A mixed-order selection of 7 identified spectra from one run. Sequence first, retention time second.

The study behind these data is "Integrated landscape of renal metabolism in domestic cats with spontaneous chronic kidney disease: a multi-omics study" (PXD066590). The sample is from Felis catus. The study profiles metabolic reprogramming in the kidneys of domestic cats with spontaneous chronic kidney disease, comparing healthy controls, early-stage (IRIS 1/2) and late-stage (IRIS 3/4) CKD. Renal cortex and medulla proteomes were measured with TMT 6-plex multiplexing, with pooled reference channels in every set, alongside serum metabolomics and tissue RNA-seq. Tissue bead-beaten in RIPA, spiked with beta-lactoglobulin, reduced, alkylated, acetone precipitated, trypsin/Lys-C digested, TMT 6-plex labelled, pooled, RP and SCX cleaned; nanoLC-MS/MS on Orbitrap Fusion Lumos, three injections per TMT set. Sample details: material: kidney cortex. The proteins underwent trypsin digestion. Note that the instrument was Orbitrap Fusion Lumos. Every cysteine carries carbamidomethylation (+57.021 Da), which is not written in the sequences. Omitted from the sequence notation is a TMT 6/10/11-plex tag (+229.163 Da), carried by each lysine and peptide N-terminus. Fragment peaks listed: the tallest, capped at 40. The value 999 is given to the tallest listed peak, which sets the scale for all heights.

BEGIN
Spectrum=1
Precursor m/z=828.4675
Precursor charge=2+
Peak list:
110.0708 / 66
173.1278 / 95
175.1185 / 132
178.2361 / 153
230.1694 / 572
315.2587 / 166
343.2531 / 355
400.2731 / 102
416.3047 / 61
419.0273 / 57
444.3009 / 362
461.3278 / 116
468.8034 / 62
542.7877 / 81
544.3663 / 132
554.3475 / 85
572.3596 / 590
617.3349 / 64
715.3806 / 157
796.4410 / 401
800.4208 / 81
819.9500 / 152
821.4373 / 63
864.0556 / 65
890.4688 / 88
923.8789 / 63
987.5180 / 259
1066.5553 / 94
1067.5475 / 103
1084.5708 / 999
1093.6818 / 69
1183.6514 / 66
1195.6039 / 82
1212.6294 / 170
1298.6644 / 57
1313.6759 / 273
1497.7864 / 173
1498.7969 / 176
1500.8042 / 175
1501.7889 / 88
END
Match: LTQPPSVSGSLGQR
Probability: 99%
Not ruled out: none found
Assigned peaks: 175.1185 y1 | 617.3349 y6 | 890.4688 y9 | 987.5180 y10 | 1084.5708 y11 | 542.7877 y11^2 | 1212.6294 y12 | 1313.6759 y13 | 343.2531 b1 | 444.3009 b2 | 572.3596 b3 | 1183.6514 b10 | 1066.5553 y11-H2O | 1067.5475 y11-NH3 | 1195.6039 y12-NH3 | 554.3475 b3-H2O | 315.2587 a1 | 416.3047 a2 | 544.3663 a3 | 819.9500 p-NH3^2 | 230.1694 tag ion
tR = 64.5 min

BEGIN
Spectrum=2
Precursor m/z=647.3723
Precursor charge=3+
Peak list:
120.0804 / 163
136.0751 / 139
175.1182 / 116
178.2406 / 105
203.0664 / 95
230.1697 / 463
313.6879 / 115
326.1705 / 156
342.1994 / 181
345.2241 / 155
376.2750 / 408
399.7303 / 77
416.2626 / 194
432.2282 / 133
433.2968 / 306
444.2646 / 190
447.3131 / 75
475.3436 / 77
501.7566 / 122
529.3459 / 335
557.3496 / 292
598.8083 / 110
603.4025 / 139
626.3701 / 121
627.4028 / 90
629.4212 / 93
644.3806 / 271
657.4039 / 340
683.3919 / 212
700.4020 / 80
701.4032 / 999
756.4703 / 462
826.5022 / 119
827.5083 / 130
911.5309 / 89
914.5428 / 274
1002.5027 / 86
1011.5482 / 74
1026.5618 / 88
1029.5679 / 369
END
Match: DVLSGPLDSAVQLAGLR
Probability: 99%
Not ruled out: none found
Assigned peaks: 175.1182 y1 | 345.2241 y3 | 416.2626 y4 | 529.3459 y5 | 657.4039 y6 | 756.4703 y7 | 827.5083 y8 | 914.5428 y9 | 1029.5679 y10 | 444.2646 b2 | 557.3496 b3 | 644.3806 b4 | 701.4032 b5 | 911.5309 b7 | 1026.5618 b8 | 1011.5482 y10-H2O | 626.3701 b4-H2O | 683.3919 b5-H2O | 203.0664 internal DS | 326.1705 internal PLD | 230.1697 tag ion
tR = 151.8 min

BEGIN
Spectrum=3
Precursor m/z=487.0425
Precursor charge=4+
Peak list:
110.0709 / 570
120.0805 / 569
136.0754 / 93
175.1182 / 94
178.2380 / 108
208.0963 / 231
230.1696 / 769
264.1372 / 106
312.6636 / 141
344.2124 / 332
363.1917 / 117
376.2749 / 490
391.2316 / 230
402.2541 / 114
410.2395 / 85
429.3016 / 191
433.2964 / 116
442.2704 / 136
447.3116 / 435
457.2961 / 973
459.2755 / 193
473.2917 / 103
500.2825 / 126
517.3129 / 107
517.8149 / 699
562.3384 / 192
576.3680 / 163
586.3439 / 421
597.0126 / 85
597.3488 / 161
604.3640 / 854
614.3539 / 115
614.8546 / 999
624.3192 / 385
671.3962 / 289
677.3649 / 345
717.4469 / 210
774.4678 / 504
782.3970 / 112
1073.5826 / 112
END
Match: NLFLGHKDDAK
Probability: 99%
Not ruled out: none found
Assigned peaks: 376.2749 y1 | 447.3116 y2 | 562.3384 y3 | 677.3649 y4 | 517.8149 y5^2 | 586.3439 y6^2 | 391.2316 y6^3 | 614.8546 y7^2 | 410.2395 y7^3 | 671.3962 y8^2 | 344.2124 b1 | 457.2961 b2 | 604.3640 b3 | 717.4469 b4 | 774.4678 b5 | 500.2825 b9^3 | 429.3016 a2 | 576.3680 a3 | 473.2917 internal KD | 110.0709 imm. H | 120.0805 imm. F | 230.1696 tag ion
tR = 44.4 min

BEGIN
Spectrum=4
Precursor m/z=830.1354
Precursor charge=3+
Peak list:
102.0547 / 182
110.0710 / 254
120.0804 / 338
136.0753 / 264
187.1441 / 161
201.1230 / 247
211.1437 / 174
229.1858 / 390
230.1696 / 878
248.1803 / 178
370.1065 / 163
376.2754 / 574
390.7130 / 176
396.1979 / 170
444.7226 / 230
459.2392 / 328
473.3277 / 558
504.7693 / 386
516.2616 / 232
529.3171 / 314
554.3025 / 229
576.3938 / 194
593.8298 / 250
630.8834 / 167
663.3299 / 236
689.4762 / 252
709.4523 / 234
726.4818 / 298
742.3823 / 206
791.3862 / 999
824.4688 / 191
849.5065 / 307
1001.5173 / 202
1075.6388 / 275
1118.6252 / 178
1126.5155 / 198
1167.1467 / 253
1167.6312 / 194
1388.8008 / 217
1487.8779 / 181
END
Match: NDGFQPLVEALSYVPRPK
Probability: 99%
Not ruled out: none found
Assigned peaks: 376.2754 y1 | 473.3277 y2 | 726.4818 y4 | 1075.6388 y7 | 1388.8008 y10 | 1487.8779 y11 | 849.5065 y13^2 | 459.2392 b2 | 516.2616 b3 | 663.3299 b4 | 791.3862 b5 | 1001.5173 b7 | 709.4523 y4-NH3 | 529.3171 y7-H2O^2 | 824.4688 p-NH3^3 | 201.1230 internal LS | 211.1437 internal PL | 102.0547 imm. E | 120.0804 imm. F | 136.0753 imm. Y | 230.1696 tag ion
tR = 149.0 min

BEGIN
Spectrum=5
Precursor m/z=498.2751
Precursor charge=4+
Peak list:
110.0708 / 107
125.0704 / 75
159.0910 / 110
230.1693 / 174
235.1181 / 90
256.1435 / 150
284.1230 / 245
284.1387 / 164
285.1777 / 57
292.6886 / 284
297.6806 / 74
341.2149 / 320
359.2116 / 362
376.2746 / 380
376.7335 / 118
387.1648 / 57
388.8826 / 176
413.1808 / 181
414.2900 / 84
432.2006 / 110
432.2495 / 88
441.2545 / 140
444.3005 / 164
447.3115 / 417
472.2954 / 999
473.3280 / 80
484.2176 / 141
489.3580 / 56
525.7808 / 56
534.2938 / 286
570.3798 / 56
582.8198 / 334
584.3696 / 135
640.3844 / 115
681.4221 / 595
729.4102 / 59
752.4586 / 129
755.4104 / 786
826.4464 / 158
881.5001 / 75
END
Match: EIPADAPWEAPHAK
Probability: 99%
Not ruled out: none found
Assigned peaks: 376.2746 y1 | 447.3115 y2 | 584.3696 y3 | 292.6886 y3^2 | 681.4221 y4 | 341.2149 y4^2 | 752.4586 y5 | 376.7335 y5^2 | 881.5001 y6 | 441.2545 y6^2 | 534.2938 y7^2 | 582.8198 y8^2 | 388.8826 y8^3 | 359.2116 b1 | 472.2954 b2 | 640.3844 b4 | 755.4104 b5 | 826.4464 b6 | 432.2495 y6-H2O^2 | 525.7808 y7-NH3^2 | 444.3005 a2 | 235.1181 internal PH | 256.1435 internal PW-CO | 284.1230 internal PAD | 284.1387 internal PW | 387.1648 internal WEA | 413.1808 internal PWE | 484.2176 internal APWE | 110.0708 imm. H | 159.0910 imm. W | 230.1693 tag ion
tR = 79.6 min

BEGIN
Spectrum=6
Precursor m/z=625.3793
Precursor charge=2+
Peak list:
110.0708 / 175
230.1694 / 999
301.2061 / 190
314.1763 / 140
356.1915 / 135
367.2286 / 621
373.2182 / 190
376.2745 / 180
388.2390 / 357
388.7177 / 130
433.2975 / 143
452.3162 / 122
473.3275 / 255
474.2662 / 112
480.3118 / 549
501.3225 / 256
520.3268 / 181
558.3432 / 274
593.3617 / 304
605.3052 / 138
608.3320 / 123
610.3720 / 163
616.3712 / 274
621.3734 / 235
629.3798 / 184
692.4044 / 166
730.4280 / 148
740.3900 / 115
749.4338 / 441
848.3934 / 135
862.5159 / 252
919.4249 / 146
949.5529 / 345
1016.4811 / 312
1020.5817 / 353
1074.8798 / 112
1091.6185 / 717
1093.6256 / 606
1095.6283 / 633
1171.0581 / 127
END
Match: ASIGATSGK
Probability: 99%
Not ruled out: none found
Assigned peaks: 376.2745 y1 | 433.2975 y2 | 520.3268 y3 | 621.3734 y4 | 749.4338 y6 | 862.5159 y7 | 949.5529 y8 | 301.2061 b1 | 388.2390 b2 | 501.3225 b3 | 558.3432 b4 | 629.3798 b5 | 730.4280 b6 | 473.3275 a3 | 616.3712 p-H2O^2 | 230.1694 tag ion
tR = 27.4 min

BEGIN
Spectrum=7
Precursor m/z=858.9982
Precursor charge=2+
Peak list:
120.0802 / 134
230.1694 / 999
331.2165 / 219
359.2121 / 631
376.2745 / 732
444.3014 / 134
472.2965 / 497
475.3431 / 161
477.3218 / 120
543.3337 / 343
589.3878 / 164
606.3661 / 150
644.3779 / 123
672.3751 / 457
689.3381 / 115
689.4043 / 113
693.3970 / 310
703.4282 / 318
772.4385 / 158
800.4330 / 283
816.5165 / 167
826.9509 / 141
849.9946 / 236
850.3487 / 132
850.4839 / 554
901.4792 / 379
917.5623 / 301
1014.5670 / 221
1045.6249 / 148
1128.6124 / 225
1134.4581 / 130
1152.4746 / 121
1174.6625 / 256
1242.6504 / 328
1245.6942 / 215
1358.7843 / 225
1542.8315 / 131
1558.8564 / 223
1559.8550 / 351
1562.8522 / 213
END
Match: ELAEQTLNNVK
Probability: 99%
Not ruled out: none found
Assigned peaks: 376.2745 y1 | 475.3431 y2 | 589.3878 y3 | 703.4282 y4 | 816.5165 y5 | 917.5623 y6 | 1045.6249 y7 | 1174.6625 y8 | 1245.6942 y9 | 1358.7843 y10 | 359.2121 b1 | 472.2965 b2 | 543.3337 b3 | 672.3751 b4 | 800.4330 b5 | 901.4792 b6 | 1014.5670 b7 | 1128.6124 b8 | 1242.6504 b9 | 331.2165 a1 | 444.3014 a2 | 644.3779 a4 | 772.4385 a5 | 849.9946 p-H2O^2 | 850.4839 p-NH3^2 | 230.1694 tag ion
tR = 80.8 min